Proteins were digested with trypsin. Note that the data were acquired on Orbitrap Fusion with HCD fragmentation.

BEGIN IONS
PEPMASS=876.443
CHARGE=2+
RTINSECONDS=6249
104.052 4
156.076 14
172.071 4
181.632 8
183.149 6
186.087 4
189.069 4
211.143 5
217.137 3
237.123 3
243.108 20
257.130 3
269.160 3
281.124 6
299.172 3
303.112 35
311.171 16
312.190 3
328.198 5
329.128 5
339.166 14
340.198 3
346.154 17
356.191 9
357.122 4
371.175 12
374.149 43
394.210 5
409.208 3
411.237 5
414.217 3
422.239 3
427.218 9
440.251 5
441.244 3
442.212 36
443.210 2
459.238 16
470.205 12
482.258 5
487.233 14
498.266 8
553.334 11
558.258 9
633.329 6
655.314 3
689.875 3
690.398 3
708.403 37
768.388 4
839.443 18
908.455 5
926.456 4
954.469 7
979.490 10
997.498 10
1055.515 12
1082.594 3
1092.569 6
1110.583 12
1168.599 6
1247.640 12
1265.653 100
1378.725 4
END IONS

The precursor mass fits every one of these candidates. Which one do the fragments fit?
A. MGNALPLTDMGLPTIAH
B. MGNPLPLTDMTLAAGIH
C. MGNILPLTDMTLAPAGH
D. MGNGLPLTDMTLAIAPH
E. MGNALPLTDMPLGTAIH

E fits best. In terms of matched b and y ions, the counts are 16 for A, 4 for B, 3 for C, 3 for D and 18 for E.

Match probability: 0.99
Ion assignments:
y1	156.076
y2	269.160
y3	340.198
y4	441.244
y5	498.266
y7	708.403
y8	839.443
y9	954.469
y10	1055.515
y11	1168.599
y12	1265.653
y12++	633.329
y13	1378.725
y13++	689.875
b2	189.069
b3	303.112
b4	374.149
b5	487.233
y7-H2O	690.398
y12-H2O	1247.640
b4-NH3	357.122
b5-NH3	470.205
a4	346.154
a5	459.238
int GN	172.071
int LP-CO	183.149
int NA	186.087
int LP	211.143
int GNA	243.108
int NAL	299.172
int PLT	312.190
int GNAL	356.191
int PLTD	427.218
int PLGTA	440.251
int PLGTAI	553.334
int PLTDM	558.258
int PLTDMP	655.314
immonium M	104.052